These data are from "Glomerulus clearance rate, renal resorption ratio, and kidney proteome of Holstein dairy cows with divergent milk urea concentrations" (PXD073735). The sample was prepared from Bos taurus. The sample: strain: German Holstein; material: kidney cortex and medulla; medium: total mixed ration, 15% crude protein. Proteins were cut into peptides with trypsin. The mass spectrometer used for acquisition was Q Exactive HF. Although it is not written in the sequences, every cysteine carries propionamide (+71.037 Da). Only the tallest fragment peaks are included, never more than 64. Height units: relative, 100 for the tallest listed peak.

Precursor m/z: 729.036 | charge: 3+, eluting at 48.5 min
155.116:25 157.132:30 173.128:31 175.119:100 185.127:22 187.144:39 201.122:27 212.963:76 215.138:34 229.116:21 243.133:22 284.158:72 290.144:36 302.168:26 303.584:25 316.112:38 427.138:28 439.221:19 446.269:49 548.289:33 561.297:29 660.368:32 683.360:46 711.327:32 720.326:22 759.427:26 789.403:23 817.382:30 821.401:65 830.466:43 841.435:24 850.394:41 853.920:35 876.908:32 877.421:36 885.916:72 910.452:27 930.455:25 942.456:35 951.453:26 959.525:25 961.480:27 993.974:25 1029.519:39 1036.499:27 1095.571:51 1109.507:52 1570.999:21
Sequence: LSTLEM[+15.9949]EAAQHQAVVDGLTR [almost certain, 99%]
Elemental formula: C91H153N27O33S; Calculated mass: 2184.0845 Da; Explained intensity: 57%; Backbone bonds with an ion: 13 of 19; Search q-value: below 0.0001; Protein's organism: Bos taurus; Neutral mass: 2184.086 Da
Peak assignments:
173.128  a2
175.119  y1
187.144  internal-TL-28
201.122  b2
215.138  internal-TL
243.133  internal-LE
284.158  b3-18
302.168  b3
446.269  y4
548.289  y10(2+)
561.297  y5
660.368  y6
683.360  y13(2+)
759.427  y7
789.403  y15-64(2+)
821.401  y15(2+)
830.466  y8
853.920  y16-64(2+)
876.908  y16-18(2+)
877.421  y16-17(2+)
885.916  y16(2+)
942.456  y17(2+)
1036.499  y19(2+)
1095.571  y10